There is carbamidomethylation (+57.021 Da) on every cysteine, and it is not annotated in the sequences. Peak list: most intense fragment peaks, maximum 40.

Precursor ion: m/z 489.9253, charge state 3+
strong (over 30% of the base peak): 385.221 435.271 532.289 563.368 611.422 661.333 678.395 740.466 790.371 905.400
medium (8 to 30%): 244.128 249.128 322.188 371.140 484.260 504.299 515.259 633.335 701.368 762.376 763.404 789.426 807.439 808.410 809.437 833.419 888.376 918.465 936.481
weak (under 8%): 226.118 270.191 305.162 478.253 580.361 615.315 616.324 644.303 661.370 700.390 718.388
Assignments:
* 385.22 = b3
* 435.27 = y3
* 661.33 = b5
* 532.29 = b4
* 563.37 = y4
* 678.40 = y5
* 905.40 = b7
* 790.37 = b6
* 322.19 = y2
* 762.38 = a6
* 633.34 = a5
* 807.44 = y6
* 789.43 = y6-H2O
* 244.13 = internal DK
* 936.48 = y7
* 888.38 = b7-NH3
* 918.47 = y7-H2O
* 515.26 = b4-NH3
* 305.16 = y2-NH3
* 661.37 = y5-NH3
* 270.19 = b2
* 644.30 = b5-NH3
Ranked matches:
#1 RLDFEEDKIFR 99%
PTMs: none | Molecular formula: C66H102N18O20 | Precursor mass error: +1.6 ppm | Backbone bonds with an ion: 8 of 10 | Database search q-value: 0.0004 | Order not shown by the fragments: R1-L2, F10-R11

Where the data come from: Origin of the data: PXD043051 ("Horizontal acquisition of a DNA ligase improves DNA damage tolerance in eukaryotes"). The sample was prepared from Adineta vaga. Recorded for this sample: material: whole animal soluble protein extract. The sample was digested using trypsin. Instrument | timsTOF Pro.